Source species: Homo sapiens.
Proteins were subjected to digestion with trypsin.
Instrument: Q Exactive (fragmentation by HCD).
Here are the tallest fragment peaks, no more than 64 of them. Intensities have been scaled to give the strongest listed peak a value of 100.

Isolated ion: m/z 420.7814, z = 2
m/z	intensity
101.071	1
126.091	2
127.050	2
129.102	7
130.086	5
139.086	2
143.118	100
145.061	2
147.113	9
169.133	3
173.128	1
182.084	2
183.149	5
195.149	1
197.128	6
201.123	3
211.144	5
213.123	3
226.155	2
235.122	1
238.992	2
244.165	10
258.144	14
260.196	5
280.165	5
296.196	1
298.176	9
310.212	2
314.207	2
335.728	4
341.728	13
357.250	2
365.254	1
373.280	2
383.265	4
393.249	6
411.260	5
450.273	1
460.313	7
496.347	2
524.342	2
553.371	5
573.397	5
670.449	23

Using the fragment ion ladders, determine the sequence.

Neutral precursor mass: 839.548 Da, from m/z 420.7814 at charge 2+.

Reading the y ions from the C-terminus, with water plus a proton (19.018) as the start:
y1 147.113: +128.095 = K
y2 260.196: +113.083 = L/I
y3 373.280: +113.084 = L/I
y4 460.313: +87.033 = S
y5 573.397: +113.084 = L/I
y6 670.449: +97.052 = P
Subtract the last y ion from the whole peptide (MH+): 170.11 = L/I with the terminal +57.02

The peptide (+57.02)-LPLSLLK is the match, with a theoretical mass of 839.548 Da. The mass differences alone cannot distinguish L from I.

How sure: 0.90
Peak assignments: 129.10 y1-18 | 130.09 y1-17 | 143.12 a1 | 147.11 y1 | 173.13 int LS-28 | 183.15 int PL-28 | 201.12 int LS | 211.14 int PL | 260.20 y2 | 280.17 int PLS-18 | 296.20 int LSL-18 | 298.18 int PLS | 314.21 int LSL | 335.73 y6(2+) | 373.28 y3 | 411.26 int PLSL | 450.27 b4-18 | 460.31 y4 | 524.34 int PLSLL | 573.40 y5 | 670.45 y6